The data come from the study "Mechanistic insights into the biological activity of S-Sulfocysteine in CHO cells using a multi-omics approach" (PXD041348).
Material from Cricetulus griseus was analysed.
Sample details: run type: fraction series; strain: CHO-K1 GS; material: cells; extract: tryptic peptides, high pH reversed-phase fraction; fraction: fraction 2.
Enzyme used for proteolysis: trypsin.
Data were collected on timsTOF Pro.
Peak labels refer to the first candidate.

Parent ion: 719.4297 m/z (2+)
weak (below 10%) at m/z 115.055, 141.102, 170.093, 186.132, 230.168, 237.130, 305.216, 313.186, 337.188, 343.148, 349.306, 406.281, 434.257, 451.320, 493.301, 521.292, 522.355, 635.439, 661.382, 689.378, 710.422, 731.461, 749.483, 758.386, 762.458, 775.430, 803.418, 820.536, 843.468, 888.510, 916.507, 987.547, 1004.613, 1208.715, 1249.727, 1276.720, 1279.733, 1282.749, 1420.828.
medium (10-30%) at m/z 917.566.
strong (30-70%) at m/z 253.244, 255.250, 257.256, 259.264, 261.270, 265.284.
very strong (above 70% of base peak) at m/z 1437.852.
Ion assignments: 451.320 y1 +K[TMTpro] | 522.355 y2 +A | 635.439 y3 +L | 749.483 y4 +N | 820.536 y5 +A | 917.566 y6 +P | 1004.613 y7 +S | 434.257 b1 +[TMTpro]-E | 521.292 b2 +S | 689.378 b4 +PA | 803.418 b5 +N | 916.507 b6 +L | 987.547 b7 +A | 493.301 a2 | 661.382 a4 | 775.430 a5 | 888.510 a6 | 710.422 parent-H2O(2+) | 1437.852 parent | 305.216 cleaved tag
Proposed peptide: [TMTpro]-ESPANLAK[TMTpro]
Certainty: probable, 90%
Modifications: a TMTpro tag on the N-terminus and a TMTpro tag on K8
Error: -2.5 ppm
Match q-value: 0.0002
Protein match: Phenylalanine--tRNA ligase beta subunit (Farsb, A0A9J7F7M2)
Protein positions: 322-329
Organism: Cricetulus griseus
Observed mass: 1436.845 Da